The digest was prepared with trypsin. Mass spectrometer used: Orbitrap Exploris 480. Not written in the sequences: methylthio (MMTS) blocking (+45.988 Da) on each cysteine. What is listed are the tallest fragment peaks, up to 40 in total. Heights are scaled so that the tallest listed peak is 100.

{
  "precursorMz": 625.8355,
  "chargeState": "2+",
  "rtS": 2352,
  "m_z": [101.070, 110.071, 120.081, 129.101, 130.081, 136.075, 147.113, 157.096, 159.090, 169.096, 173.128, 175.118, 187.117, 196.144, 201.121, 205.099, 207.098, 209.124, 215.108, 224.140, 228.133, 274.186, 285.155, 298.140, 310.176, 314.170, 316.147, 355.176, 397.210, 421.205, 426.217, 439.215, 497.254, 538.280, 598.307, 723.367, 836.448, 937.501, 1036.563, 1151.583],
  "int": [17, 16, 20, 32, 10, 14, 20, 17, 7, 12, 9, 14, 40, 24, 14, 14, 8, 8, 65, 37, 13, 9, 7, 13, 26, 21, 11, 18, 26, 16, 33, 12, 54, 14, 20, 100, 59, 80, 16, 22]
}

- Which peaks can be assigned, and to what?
  147.113 [y1], 310.176 [y2], 439.215 [y3], 538.280 [y4], 723.367 [y6], 836.448 [y7], 937.501 [y8], 1036.563 [y9], 1151.583 [y10], 314.170 [b3], 129.101 [y1-H2O], 421.205 [y3-H2O], 397.210 [b4-H2O], 173.128 [int(VT-CO)], 201.121 [int(VT)], 228.133 [int(QV)], 285.155 [int(GQV)], 298.140 [int(DVT-H2O)], 316.147 [int(DVT)], 101.070 [imm(Q)], 136.075 [imm(Y)]

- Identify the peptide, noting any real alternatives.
  VDVTIGQVEYK, probability 99%

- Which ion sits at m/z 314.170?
  The peak at m/z 314.170 belongs to b3, i.e. the first 3 residues (VDV), charge 1+.

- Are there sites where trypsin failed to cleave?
  No, none.